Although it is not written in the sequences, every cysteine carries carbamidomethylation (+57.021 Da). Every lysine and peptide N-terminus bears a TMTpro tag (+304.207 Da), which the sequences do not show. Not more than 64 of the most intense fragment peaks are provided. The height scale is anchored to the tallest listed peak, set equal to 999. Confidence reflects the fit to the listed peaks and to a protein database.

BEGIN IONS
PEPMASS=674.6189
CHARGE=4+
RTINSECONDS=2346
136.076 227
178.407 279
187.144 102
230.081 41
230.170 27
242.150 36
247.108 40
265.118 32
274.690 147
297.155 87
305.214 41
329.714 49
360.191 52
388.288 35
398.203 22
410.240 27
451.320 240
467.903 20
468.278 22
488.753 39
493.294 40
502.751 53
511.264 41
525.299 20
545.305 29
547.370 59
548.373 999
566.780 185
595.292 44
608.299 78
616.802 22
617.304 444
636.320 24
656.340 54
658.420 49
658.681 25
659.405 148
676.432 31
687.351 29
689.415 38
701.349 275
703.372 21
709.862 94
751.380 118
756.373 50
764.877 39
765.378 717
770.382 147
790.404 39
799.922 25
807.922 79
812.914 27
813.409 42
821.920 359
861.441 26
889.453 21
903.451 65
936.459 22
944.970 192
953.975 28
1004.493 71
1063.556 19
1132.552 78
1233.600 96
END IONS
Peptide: YGMNPHQTPAQLYTLQPK
Match probability: 99%
Mods: only the fixed ones; Formula: C110[13C]14H193N27[15N]4O33S; Monoisotopic mass: 2694.4449 Da; Error: +0.6 ppm; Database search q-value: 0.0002; Protein match: Bifunctional purine biosynthesis protein ATIC (ATIC, P31939); Protein positions: 208-225; Organism: Homo sapiens; Order not fixed by the main ion series: P5-H6, P9-A10
Interpreted peaks:
- imm Y, 136.076
- internal QL, 242.150
- internal YT-H2O, 247.108
- internal YT, 265.118
- y2^2+, 274.690
- internal PAQ, 297.155
- tag ion, 305.214
- internal QTPA, 398.203
- internal PAQL, 410.240
- y1, 451.320
- b1, 468.278
- b6^2+, 502.751
- b2, 525.299
- y2, 548.373
- b7^2+, 566.780
- b8-H2O^2+, 608.299
- b8^2+, 617.304
- b3, 656.340
- y3-H2O, 658.420
- y3-NH3, 659.405
- y3, 676.432
- b10^2+, 701.349
- b11-H2O^2+, 756.373
- b11^2+, 765.378
- b4, 770.382
- b12-H2O^2+, 812.914
- b12-NH3^2+, 813.409
- b12^2+, 821.920
- b13^2+, 903.451
- b14-H2O^2+, 944.970
- b14^2+, 953.975
- b6, 1004.493
- b7, 1132.552
- b8, 1233.600

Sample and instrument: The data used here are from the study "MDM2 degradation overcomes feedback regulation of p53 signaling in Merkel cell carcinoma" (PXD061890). Taxonomy: Homo sapiens. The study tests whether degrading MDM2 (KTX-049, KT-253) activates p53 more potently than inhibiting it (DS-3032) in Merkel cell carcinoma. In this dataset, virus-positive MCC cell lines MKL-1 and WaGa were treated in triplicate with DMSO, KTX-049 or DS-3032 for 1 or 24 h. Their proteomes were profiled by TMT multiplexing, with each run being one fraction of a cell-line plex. The enzyme used for digestion was trypsin. Spectra were recorded on Orbitrap Fusion Lumos using HCD fragmentation.